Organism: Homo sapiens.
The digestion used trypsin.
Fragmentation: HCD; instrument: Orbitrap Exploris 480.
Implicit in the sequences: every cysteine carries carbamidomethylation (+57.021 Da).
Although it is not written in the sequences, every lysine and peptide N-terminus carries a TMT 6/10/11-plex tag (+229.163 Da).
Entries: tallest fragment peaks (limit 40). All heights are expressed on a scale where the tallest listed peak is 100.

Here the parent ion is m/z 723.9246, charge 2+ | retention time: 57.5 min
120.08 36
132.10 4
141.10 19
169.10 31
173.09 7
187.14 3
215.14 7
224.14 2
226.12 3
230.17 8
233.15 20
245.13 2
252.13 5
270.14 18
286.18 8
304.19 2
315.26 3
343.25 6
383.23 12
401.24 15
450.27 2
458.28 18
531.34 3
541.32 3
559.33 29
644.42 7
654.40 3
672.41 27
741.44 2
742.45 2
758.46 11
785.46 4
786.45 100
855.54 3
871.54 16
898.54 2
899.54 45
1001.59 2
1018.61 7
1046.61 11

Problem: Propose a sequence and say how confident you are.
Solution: IDTINLFPATL (99%)

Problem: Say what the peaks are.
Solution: 120.08 (imm(F)); 132.10 (y1); 141.10 (int PA-CO); 169.10 (int PA); 173.09 (int AT); 215.14 (y2-H2O); 230.17 (tag ion); 233.15 (y2); 245.13 (int FP); 252.13 (int PAT-H2O); 270.14 (int PAT); 286.18 (y3-H2O); 304.19 (y3); 315.26 (a1); 343.25 (b1); 383.23 (y4-H2O); 401.24 (y4); 458.28 (b2); 531.34 (a3); 541.32 (b3-H2O); 559.33 (b3); 644.42 (a4); 654.40 (b4-H2O); 672.41 (b4); 758.46 (a5); 786.45 (b5); 871.54 (a6); 899.54 (b6); 1018.61 (a7); 1046.61 (b7)

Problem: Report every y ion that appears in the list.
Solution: y1, y2, y3 and y4.